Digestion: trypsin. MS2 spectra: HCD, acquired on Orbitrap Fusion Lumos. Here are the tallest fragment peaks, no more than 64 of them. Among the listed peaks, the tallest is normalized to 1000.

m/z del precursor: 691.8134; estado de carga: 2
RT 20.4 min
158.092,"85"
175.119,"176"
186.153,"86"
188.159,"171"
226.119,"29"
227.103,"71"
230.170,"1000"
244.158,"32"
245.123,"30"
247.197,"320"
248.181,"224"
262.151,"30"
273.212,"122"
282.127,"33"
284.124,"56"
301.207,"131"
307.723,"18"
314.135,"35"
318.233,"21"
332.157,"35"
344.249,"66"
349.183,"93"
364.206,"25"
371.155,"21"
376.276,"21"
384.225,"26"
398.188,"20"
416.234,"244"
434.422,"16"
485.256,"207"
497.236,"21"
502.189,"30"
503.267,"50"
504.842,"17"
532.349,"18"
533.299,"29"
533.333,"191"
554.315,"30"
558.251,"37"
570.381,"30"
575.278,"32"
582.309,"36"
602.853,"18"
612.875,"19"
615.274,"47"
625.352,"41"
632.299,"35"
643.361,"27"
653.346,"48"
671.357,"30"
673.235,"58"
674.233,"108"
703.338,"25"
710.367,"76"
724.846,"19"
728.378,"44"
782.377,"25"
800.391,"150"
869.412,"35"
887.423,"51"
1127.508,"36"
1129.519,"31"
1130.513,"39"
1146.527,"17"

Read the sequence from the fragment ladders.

The precursor at m/z 691.8134 with charge 2+ has a neutral mass of 1381.612 Da.

y-ion series, C-terminus onward, starting at 19.018 (water plus a proton):
y1 175.119: +156.101 = R
y2 262.151: +87.032 = S
y3 349.183: +87.032 = S
y5 575.278: +226.095 = a mass that would fit E + P
y6 632.299: +57.021 = G
y7 703.338: +71.039 = A
y8 800.391: +97.053 = P
Remaining mass between the last y ion and MH+: 582.23 = an unassigned stretch

b series, read from the N-terminus, starting from a proton (1.007):
b1 301.207: +300.200 = A with the terminal +229.16
b2 416.234: +115.027 = D

The complement of y 800.391 lies 167.00 from b 416.234: S(+79.97)

These singly charged ions give only part of the sequence: [TMT6plex]-ADS[Phospho]PAG[226.095 Da]SSR.

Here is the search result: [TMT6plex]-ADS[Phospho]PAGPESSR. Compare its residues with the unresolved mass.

The gap of 226.095 is PE, calculated 226.095.
Peptide mass: 1381.608 Da (calculated).

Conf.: high, 99%
Explained peaks: cleaved tag at 230.170, b2 at 416.234, b3-98 at 485.256, y1 at 175.119, y8 at 800.391, b1 at 301.207, a1 at 273.212, y3 at 349.183, y1-17 at 158.092, b6-98 at 710.367, internal GPE at 284.124, b5-98 at 653.346, y6-17 at 615.274, y5-17 at 558.251, b4-98 at 582.309, y9-98 at 869.412, internal PES at 314.135, y3-17 at 332.157, y6 at 632.299, y5 at 575.278, y2 at 262.151, y2-17 at 245.123, internal PAG at 226.119, y7 at 703.338, y8-18 at 782.377, internal GPES at 371.155